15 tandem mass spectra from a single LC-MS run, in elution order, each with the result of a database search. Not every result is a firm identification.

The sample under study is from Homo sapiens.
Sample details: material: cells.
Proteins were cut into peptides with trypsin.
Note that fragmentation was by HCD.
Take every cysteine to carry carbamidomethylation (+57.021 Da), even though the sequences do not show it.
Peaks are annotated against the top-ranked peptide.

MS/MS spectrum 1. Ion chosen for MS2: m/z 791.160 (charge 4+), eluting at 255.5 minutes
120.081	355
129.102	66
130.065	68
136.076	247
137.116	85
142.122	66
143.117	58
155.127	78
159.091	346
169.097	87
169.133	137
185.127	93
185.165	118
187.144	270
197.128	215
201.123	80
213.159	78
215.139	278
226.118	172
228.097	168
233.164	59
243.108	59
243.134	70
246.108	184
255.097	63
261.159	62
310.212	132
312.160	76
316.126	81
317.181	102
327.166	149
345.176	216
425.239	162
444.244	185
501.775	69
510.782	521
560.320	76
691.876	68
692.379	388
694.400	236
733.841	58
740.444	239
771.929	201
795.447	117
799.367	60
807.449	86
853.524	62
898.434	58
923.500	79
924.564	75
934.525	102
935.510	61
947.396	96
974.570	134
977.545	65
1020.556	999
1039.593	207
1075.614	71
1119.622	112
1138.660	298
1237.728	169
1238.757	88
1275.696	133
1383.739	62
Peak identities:
120.08 → imm. F
159.09 → imm. W
187.14 → a2+
197.13 → b2-H2O+
215.14 → b2+
226.12 → PQ internal
243.11 → NQ internal
310.21 → b3-H2O+
327.17 → PQT internal
444.24 → TITQ internal
501.78 → y9-H2O++
510.78 → y9++
560.32 → y10++
694.40 → y6+
795.45 → y7+
923.50 → y8+
1020.56 → y9+
1119.62 → y10+
Putative peptide: LTITQFMNHPWINQSMVVPQTPLHTAR picked at isotope +1 (prob. 0.70); LTITQFMN(deam)HPWINQSMVVPQTPLHTAR (prob. 0.05); LTITQFMNHPWIN(deam)QSMVVPQTPLHTAR (prob. 0.05); anything else (prob. 0.20)
Protein: MAP kinase-activated protein kinase 3 (MAPKAPK3, Q16644)
Location: 293-319

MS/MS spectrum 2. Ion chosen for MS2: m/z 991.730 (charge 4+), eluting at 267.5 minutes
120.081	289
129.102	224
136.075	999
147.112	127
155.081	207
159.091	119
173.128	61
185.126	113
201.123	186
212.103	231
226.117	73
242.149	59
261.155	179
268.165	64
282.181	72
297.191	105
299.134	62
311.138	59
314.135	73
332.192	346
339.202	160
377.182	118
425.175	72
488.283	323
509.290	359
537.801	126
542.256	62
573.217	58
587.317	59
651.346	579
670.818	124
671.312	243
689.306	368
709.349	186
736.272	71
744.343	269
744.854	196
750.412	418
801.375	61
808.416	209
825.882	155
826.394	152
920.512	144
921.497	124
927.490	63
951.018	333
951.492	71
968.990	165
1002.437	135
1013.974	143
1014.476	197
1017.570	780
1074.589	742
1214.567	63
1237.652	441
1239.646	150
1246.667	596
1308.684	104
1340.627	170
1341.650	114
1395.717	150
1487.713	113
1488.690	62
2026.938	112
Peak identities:
120.08 → imm. F
129.10 → y1-H2O+
136.08 → imm. Y
147.11 → y1+
155.08 → GP internal
212.10 → PN internal
242.15 → LQ internal
261.16 → y2+
268.17 → PGL internal
299.13 → PNS internal
311.14 → FY internal
314.14 → PES internal
332.19 → y3+
339.20 → PLQ internal
377.18 → YVN internal
488.28 → y5+
509.29 → y10++
537.80 → y11++
542.26 → PNSGSV internal
587.32 → PGLVYG internal
651.35 → y6+
670.82 → b12++
689.31 → b6+
744.34 → b13++
750.41 → y7+
825.88 → b14++
920.51 → y9+
968.99 → y20++
1002.44 → b9+
1013.97 → b17++
1014.48 → b17++ iso1
1017.57 → y10+
1074.59 → y11+
1237.65 → y12+
1308.68 → y13+
1340.63 → b12+
1395.72 → y14+
1487.71 → b13+
2026.94 → b17+
Putative peptide: YMGSHIPESPLQFYVNYPNSGSVSAYGPGLVYGVANK picked at isotope +1 (prob. 0.75); YMGSHIPESPLQFYVN(deam)YPNSGSVSAYGPGLVYGVANK (prob. 0.10); YMGSHIPESPLQFYVNYPN(deam)SGSVSAYGPGLVYGVANK (prob. 0.05)
Protein: Filamin-B (FLNB, O75369)
Location: 1802-1838

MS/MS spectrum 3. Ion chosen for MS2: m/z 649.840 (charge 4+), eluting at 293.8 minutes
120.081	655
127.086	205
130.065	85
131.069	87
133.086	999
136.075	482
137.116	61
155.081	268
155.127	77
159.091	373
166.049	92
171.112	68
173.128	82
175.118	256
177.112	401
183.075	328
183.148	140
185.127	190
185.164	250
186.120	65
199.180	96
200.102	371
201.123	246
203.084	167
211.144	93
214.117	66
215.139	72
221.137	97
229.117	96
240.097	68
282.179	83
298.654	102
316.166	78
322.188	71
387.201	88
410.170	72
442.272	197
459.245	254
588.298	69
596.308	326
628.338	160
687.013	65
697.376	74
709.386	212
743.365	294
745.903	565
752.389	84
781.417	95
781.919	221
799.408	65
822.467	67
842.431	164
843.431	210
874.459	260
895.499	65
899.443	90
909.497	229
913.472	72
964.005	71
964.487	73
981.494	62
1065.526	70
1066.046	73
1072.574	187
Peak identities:
120.08 → imm. F
136.08 → imm. Y
175.12 → y1+
183.08 → b2-NH3+
200.10 → b2+
240.10 → b3-NH3+
282.18 → PLA internal
298.65 → y4++
316.17 → LAM internal
322.19 → y2+
459.25 → y3+
596.31 → y4+
709.39 → y5+
799.41 → y20+++
822.47 → y6+
843.43 → y13++
909.50 → y7+
964.01 → y15++
1072.57 → y8+
Putative peptide: AQGPLAMLQHFDTIYSILHHFR picked at isotope +1 (prob. 0.90)
Protein: Condensin complex subunit 1 (NCAPD2, Q15021)
Location: 50-71

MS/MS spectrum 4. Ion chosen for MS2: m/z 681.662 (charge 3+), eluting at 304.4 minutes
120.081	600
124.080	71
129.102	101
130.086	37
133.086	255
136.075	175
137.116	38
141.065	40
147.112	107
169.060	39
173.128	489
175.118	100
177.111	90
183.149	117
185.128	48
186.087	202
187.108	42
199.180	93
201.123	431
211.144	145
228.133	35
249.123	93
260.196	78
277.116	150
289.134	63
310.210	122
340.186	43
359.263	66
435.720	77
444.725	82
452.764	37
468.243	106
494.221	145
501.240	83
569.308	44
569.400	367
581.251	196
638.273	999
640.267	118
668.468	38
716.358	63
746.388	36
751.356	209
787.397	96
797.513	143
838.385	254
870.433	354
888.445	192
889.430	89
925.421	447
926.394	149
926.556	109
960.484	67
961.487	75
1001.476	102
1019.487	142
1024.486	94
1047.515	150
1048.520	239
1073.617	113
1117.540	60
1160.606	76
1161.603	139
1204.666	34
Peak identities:
120.08 → imm. F
173.13 → SL-CO internal
175.12 → y1+
183.15 → a2+
187.11 → VS internal
201.12 → SL internal
211.14 → b2+
249.12 → TF internal
289.13 → y2-NH3+
340.19 → b3+
468.24 → b4+
494.22 → y4+
581.25 → y5+
638.27 → y6+
716.36 → b6+
751.36 → y7+
787.40 → b7+
838.39 → y8+
870.43 → b8-H2O+
888.45 → b8+
925.42 → y9+
1001.48 → b9-H2O+
1019.49 → b9+
1024.49 → y10+
Putative peptide: PLEQTFATMVSSLGSGMMR (prob. 0.99)
Protein: Phosphatidylinositol-3-phosphatase SAC1 (SACM1L, Q9NTJ5)
Location: 316-334

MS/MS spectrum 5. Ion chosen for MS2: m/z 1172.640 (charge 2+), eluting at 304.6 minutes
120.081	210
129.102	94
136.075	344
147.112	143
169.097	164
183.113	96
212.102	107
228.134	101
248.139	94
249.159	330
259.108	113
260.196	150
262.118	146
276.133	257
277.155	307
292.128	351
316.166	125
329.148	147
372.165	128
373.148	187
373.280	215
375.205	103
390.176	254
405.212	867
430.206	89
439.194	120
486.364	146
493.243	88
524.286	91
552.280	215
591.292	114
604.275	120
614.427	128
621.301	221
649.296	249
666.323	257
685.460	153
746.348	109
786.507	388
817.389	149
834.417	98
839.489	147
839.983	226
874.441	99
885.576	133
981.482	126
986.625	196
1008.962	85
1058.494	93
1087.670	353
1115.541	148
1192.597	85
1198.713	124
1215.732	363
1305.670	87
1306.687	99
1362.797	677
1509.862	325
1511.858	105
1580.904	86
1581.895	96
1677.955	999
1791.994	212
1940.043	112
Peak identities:
120.08 → imm. F
129.10 → y1-H2O+
136.08 → imm. Y
147.11 → y1+
169.10 → PA internal
212.10 → NP internal
248.14 → QF-CO internal
249.16 → a2+
260.20 → y2+
262.12 → FN internal
276.13 → QF internal
277.16 → b2+
292.13 → YQ internal
316.17 → PAF internal
373.28 → y3+
390.18 → QFN internal
405.21 → b3+
430.21 → FNPA internal
439.19 → YQF internal
486.36 → y4+
524.29 → a4+
552.28 → b4+
591.29 → PAFFQ internal
614.43 → y5+
649.30 → b5-NH3+
666.32 → b5+
685.46 → y6+
746.35 → b6-NH3+
786.51 → y7+
817.39 → b7-NH3+
834.42 → b7+
839.49 → y15++
839.98 → y15++ iso1
885.58 → y8+
981.48 → b8+
986.63 → y9+
1087.67 → y10+
1198.71 → y11-NH3+
1215.73 → y11+
1362.80 → y12+
1509.86 → y13+
1580.90 → y14+
1581.90 → y14+ iso1
1677.96 → y15+
1791.99 → y16+
Putative peptide: LYQFNPAFFQTTVTAQILLK picked at isotope +1 (prob. 0.90)
Protein: Eukaryotic translation initiation factor 3 subunit K (EIF3K, Q9UBQ5)
Location: 53-72

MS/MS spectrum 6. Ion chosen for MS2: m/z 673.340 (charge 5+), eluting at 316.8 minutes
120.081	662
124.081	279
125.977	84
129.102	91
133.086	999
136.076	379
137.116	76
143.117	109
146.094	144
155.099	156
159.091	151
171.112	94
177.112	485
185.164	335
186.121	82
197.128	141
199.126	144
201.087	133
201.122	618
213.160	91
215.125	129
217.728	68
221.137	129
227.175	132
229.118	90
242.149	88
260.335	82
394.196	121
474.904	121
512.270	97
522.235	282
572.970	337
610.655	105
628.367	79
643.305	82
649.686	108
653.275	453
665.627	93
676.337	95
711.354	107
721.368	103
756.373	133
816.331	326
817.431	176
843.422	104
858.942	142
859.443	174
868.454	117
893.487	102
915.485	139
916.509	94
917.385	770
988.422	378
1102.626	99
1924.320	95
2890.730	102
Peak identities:
136.08 → imm. Y
512.27 → b13+++
522.24 → y4+
649.69 → b17+++
653.28 → y5+
711.35 → b12++
721.37 → b6+
816.33 → y6+
817.43 → b14++
843.42 → y22+++
858.94 → b15-H2O++
859.44 → b15-NH3++
915.49 → b16-H2O++
917.39 → y7+
988.42 → y8+
Putative peptide: HDLINQLQHNHALVTLVAENLATYMESMR picked at isotope +1 (prob. 0.45); HDLINQLQHNHALVTLVAEN(deam)LATYMESMR (prob. 0.40); anything else (prob. 0.15)
Deamidation and a 13C precursor both add about 1 Da.

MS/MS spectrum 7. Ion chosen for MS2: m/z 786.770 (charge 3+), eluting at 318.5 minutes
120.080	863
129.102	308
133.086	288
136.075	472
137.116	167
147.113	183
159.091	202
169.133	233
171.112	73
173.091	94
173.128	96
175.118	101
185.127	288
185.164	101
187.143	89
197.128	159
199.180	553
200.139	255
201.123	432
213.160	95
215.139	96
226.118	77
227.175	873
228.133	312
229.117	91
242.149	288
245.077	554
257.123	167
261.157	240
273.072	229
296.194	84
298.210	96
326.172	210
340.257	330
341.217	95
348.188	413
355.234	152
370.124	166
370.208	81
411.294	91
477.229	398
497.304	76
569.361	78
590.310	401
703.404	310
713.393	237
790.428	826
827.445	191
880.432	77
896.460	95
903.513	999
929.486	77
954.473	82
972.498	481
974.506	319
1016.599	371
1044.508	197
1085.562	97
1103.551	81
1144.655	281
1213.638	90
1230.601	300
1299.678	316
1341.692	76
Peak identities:
129.10 → y1-H2O+
147.11 → y1+
173.13 → LS-CO internal
185.13 → IA internal
199.18 → a2+
201.12 → LS internal
227.18 → b2+
229.12 → DL internal
242.15 → LQ internal
257.12 → QQ internal
261.16 → y2+
298.21 → LIA internal
340.26 → b3+
348.19 → y3+
355.23 → QIL internal
370.21 → LQQ internal
411.29 → b4+
477.23 → y4+
569.36 → b6+
590.31 → y5+
703.40 → y6+
790.43 → y7+
903.51 → y8+
954.47 → b10-H2O+
972.50 → b10+
1016.60 → y9+
1144.66 → y10+
1213.64 → b12+
1341.69 → b13+
Putative peptide: LLIAGTNSSDLQQILSLLESNK picked at isotope +1 (prob. 0.90)
Protein: Amino acid transporter heavy chain SLC3A2 (SLC3A2, P08195)
Location: 375-396

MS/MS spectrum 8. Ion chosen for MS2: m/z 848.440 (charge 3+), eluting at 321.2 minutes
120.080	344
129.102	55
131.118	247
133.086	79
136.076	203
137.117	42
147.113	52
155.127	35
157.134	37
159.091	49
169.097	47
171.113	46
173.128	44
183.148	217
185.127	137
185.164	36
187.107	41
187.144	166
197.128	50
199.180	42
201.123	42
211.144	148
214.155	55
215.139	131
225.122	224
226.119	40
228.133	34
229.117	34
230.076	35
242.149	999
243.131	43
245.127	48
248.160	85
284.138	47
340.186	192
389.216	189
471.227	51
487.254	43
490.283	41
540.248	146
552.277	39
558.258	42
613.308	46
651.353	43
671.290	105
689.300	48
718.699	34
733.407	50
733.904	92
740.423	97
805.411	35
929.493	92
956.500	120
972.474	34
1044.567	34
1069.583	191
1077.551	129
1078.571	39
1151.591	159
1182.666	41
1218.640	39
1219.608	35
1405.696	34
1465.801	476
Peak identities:
120.08 → imm. F
129.10 → y1-H2O+
147.11 → y1+
159.09 → imm. W
183.15 → PI-CO internal
187.14 → LT-CO internal
197.13 → LT-H2O internal
211.14 → PI internal
214.16 → a2+
215.14 → LT internal
225.12 → b2-NH3+
242.15 → b2+
243.13 → IE internal
245.13 → FP internal
248.16 → y2+
284.14 → PW internal
340.19 → PIE internal
389.22 → b3+
471.23 → PIEM internal
487.25 → FPIE internal
490.28 → y4+
558.26 → PIEMS internal
689.30 → PIEMSM internal
718.70 → y18+++
733.41 → y12++
733.90 → y12++ iso1
740.42 → y6+
956.50 → y8+
972.47 → y16++
1069.58 → y9+
1077.55 → y18++
1182.67 → y10+
1465.80 → y12+
Putative peptide: IQFPIEMSMPWILTDHILETK picked at isotope +1 (prob. 0.90)

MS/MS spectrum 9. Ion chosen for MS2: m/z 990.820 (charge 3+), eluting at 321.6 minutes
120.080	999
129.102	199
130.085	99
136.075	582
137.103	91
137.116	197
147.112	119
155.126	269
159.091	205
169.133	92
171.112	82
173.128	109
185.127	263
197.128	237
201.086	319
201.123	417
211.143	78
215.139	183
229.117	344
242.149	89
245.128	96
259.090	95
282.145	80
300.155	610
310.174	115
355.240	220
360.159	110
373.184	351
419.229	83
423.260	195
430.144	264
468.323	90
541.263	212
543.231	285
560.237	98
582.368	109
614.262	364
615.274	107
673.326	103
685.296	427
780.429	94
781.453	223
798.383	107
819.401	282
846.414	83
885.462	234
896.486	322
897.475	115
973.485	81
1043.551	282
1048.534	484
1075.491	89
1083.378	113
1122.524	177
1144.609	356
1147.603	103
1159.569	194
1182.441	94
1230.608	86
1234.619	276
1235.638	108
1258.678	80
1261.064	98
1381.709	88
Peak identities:
120.08 → imm. F
129.10 → y1-H2O+
130.09 → y1-NH3+
136.08 → imm. Y
147.11 → y1+
201.12 → a2+
229.12 → b2+
310.17 → y2+
360.16 → b3+
423.26 → y3+
560.24 → b5+
673.33 → b6+
780.43 → y6-H2O+
885.46 → y7+
1048.53 → y8+
1147.60 → y9+
1234.62 → y10+
1381.71 → y11+
Putative peptide: DIMAEIYKN(deam)GPVEGAFSVYSDFLLYK (prob. 0.90)
Protein: Cathepsin B (CTSB, P07858)
Location: 238-263

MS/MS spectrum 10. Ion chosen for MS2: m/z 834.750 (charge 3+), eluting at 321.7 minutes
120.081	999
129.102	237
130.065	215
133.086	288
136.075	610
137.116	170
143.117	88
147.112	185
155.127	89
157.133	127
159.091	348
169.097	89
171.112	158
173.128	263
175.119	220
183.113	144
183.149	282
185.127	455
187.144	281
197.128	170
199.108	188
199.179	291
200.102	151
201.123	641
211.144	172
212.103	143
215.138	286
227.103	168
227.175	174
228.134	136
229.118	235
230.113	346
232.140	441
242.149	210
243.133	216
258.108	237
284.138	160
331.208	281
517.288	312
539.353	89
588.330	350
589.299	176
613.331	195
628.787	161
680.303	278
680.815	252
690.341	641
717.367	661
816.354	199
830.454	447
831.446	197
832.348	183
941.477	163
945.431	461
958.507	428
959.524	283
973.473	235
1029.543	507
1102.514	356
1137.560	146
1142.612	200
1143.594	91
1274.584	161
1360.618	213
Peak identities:
159.09 → imm. W
175.12 → y1+
201.12 → b3++
232.14 → y2+
331.21 → y3+
517.29 → y4+
588.33 → y5+
589.30 → b5+
690.34 → b6+
717.37 → y6+
830.45 → y7+
941.48 → y8-NH3+
958.51 → y8+
973.47 → b8+
1029.54 → y9+
1102.51 → b9+
1360.62 → b11+
Putative peptide: RLMGMTPWEQ(deam)ELAQLEAWVGR (prob. 0.50); RLMGMTPWEQELAQLEAWVGR picked at isotope +1 (prob. 0.50)
Deamidation and a 13C precursor both add about 1 Da.
Protein: Rho guanine nucleotide exchange factor 1 (ARHGEF1, Q92888)
Location: 161-181

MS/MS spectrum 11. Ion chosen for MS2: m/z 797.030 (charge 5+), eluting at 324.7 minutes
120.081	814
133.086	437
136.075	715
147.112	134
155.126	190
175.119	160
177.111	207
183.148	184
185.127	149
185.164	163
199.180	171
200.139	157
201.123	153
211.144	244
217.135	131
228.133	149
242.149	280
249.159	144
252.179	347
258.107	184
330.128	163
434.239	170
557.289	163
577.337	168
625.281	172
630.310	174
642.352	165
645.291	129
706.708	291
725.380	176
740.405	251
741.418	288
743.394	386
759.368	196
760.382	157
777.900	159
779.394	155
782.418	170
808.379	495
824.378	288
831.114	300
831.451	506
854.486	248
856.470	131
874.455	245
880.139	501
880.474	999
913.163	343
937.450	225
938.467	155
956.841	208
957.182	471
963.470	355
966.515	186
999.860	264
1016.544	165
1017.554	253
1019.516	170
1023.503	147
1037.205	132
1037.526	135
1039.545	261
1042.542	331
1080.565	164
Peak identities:
120.08 → imm. F
175.12 → y1+
200.14 → a2+
228.13 → b2+
630.31 → b6+
706.71 → y18+++
725.38 → b7-H2O+
743.39 → b7+
831.11 → y21+++
831.45 → y21+++ iso1
856.47 → b8+
880.14 → y22+++
880.47 → y22+++ iso1
913.16 → y23+++
956.84 → y24+++
957.18 → y24+++ iso1
966.52 → y16++
999.86 → y25+++
1042.54 → y26+++
Putative peptide: QVTSDVLLQEMVFFILGEQREPETLAEISRHPLR (prob. 0.90)
Protein: FHF complex subunit HOOK interacting protein 2A (FHIP2A, Q5W0V3)
Location: 420-453

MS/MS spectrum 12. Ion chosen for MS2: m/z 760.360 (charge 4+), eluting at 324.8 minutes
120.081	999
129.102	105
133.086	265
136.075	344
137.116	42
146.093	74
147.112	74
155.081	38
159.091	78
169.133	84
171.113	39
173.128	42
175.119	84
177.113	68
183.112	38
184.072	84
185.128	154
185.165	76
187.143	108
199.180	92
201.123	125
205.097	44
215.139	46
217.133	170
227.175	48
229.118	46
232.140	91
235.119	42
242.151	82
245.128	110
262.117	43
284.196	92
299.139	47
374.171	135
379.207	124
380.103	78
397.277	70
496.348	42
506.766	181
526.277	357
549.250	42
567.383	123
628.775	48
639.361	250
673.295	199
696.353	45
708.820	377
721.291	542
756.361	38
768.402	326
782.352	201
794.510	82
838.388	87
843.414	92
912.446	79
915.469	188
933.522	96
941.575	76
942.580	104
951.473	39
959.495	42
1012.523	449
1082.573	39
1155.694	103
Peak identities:
120.08 → imm. F
136.08 → imm. Y
175.12 → y1+
205.10 → FG internal
217.13 → PF-CO internal
232.14 → y2+
235.12 → PH internal
245.13 → PF internal
262.12 → FGG internal
374.17 → PFE internal
379.21 → y3+
506.77 → y8++
526.28 → y4+
549.25 → b4+
628.78 → b11-H2O++
639.36 → y5+
673.30 → b12++
708.82 → b13++
721.29 → b6+
768.40 → y6+
782.35 → b14++
915.47 → y7+
1012.52 → y8+
Putative peptide: YTFHGDPHATFAAFFGGSNPFEIFFGR picked at isotope +1 (prob. 0.90)
Protein: DnaJ homolog subfamily B member 4 (DNAJB4, Q9UDY4)
Location: 88-114

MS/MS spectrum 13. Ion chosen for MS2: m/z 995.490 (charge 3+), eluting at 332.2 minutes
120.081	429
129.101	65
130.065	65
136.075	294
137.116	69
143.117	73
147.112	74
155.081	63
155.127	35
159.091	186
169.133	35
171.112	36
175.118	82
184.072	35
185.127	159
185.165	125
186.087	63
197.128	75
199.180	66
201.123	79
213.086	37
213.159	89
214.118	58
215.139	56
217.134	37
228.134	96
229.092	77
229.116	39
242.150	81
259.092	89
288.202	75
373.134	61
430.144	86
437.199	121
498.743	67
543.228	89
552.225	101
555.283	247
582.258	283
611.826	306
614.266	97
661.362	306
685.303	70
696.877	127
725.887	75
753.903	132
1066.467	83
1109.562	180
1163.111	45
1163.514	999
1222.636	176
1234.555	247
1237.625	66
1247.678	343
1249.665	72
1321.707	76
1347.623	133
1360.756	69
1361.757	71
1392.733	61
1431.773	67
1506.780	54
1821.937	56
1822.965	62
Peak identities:
120.08 → imm. F
136.08 → imm. Y
143.12 → VA-CO internal
155.08 → PG internal
171.11 → VA internal
175.12 → y1+
185.13 → LA internal
185.17 → LV-CO internal
186.09 → AGG internal
197.13 → TL-H2O internal
201.12 → DI-CO internal
213.16 → LV internal
215.14 → TL internal
228.13 → VAG internal
229.12 → DI internal
437.20 → y3+
498.74 → b8++
552.23 → y4+
555.28 → b9++
582.26 → y11++
611.83 → b10++
661.36 → b11++
696.88 → b12++
753.90 → b14++
1066.47 → y10+
1109.56 → b9+
1163.51 → y11+
1222.64 → b10+
1234.56 → y12+
1321.71 → b11+
1347.62 → y13+
1392.73 → b12+
1431.77 → b13-H2O+
1506.78 → b14+
1821.94 → b17+
Putative peptide: RYAETLFDILVAGGMLAPGGTLADDMMR (prob. 0.90)
Protein: eIF5-mimic protein 2 (BZW1, Q7L1Q6)
Location: 65-92

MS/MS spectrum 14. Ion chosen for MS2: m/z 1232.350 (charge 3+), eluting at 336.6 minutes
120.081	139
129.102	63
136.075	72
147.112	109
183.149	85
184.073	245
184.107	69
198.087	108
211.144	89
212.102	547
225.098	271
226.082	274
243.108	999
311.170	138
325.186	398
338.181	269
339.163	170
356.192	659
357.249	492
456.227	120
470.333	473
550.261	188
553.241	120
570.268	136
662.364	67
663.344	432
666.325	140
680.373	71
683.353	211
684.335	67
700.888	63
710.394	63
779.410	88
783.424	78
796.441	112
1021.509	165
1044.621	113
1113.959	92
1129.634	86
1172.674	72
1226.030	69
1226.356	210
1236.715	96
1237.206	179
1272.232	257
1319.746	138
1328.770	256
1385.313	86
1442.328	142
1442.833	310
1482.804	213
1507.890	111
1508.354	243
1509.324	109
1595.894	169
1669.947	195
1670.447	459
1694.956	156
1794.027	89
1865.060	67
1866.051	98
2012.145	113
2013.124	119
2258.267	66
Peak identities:
120.08 → imm. F
129.10 → y1-H2O+
136.08 → imm. Y
147.11 → y1+
183.15 → LP-CO internal
184.11 → PN-CO internal
211.14 → LP internal
212.10 → PN internal
225.10 → b2-H2O+
226.08 → b2-NH3+
243.11 → b2+
325.19 → NLP internal
338.18 → b3-H2O+
339.16 → b3-NH3+
356.19 → b3+
357.25 → y3+
456.23 → PNLM internal
470.33 → y4+
550.26 → b5-NH3+
662.36 → b6-H2O+
663.34 → b6-NH3+
680.37 → b6+
684.34 → PNLMN(deam)L internal
1021.51 → b9-H2O+
1044.62 → y9+
1113.96 → y29+++
1129.63 → y19++
1172.67 → y10+
1226.36 → p-H2O+++
1236.72 → y21++
1272.23 → y22++
1319.75 → y11+
1328.77 → y23++
1385.31 → y24++
1442.83 → y25++
1482.80 → y12+
1508.35 → y26++
1595.89 → y13+
1670.45 → y29++
1694.96 → y14+
1794.03 → y15+
1865.06 → y16+
1866.05 → y16+ iso1
2012.15 → y17+
2258.27 → y19+
Putative peptide: QNLPNLMN(deam)LIATIFVFAVVIYFQGFRVDLPIK (prob. 0.99)
Protein: Protein transport protein Sec61 subunit alpha isoform 1 (SEC61A1, P61619)
Location: 237-268

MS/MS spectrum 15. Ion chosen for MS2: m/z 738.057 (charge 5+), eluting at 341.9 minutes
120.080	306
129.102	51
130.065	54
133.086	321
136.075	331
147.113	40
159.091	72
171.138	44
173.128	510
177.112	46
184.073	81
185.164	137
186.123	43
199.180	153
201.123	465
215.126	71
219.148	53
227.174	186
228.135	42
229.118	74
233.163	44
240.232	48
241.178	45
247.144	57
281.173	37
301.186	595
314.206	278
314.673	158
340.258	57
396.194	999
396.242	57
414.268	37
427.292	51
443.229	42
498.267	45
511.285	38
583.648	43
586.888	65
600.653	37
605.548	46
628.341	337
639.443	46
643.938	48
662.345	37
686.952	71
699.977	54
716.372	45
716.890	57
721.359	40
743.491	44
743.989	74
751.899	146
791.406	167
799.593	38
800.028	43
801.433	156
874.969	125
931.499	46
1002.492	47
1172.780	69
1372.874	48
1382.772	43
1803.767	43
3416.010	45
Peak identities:
120.08 → imm. F
129.10 → y1-H2O+
147.11 → y1+
159.09 → imm. W
173.13 → a2+
186.12 → y2-H2O+
199.18 → LL-CO internal
201.12 → b2+
219.15 → FV-CO internal
227.17 → LL internal
229.12 → LD internal
247.14 → FV internal
301.19 → y3+
314.21 → b3+
340.26 → LLL internal
414.27 → y4+
427.29 → b4+
498.27 → WTLP internal
583.65 → y15+++
639.44 → b6+
686.95 → b13++
716.37 → y12++
743.49 → b14++
743.99 → b14++ iso1
751.90 → y13++
800.03 → b15++
801.43 → y14++
874.97 → y15++
931.50 → y16++
1372.87 → b13+
Putative peptide: SLLLLVVSALHILILILLFVATLDKSWWTLPGK (prob. 0.90)
Protein: Epithelial membrane protein 3 (EMP3, P54852)
Location: 2-34